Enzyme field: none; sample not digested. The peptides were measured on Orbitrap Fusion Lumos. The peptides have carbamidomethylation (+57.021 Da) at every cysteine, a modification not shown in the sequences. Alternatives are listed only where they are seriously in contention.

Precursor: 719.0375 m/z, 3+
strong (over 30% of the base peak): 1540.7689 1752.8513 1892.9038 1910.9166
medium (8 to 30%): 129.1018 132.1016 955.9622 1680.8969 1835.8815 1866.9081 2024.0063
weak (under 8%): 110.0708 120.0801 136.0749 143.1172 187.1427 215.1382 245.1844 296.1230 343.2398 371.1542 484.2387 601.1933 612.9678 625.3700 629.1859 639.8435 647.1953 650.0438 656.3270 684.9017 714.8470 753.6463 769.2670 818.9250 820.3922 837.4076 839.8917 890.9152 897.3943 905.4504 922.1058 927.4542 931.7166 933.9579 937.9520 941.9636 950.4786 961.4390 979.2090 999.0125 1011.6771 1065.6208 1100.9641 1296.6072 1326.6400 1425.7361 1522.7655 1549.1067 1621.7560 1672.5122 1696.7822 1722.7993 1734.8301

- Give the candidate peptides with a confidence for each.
  LTIENEHIRATFDPDTGLL - 99%

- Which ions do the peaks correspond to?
  110.0708 (H immonium), 120.0801 (F immonium), 132.1016 (y1), 187.1427 (a2), 215.1382 (b2), 245.1844 (y2), 371.1542 (PDTG internal), 484.2387 (PDTGL internal), 639.8435 (b11^2), 837.4076 (b7), 927.4542 (b16^2), 955.9622 (b17^2), 1425.7361 (b12), 1522.7655 (b13-18), 1540.7689 (b13), 1734.8301 (b15-18), 1752.8513 (b15), 1835.8815 (b16-18), 1892.9038 (b17-18), 1910.9166 (b17), 2024.0063 (b18)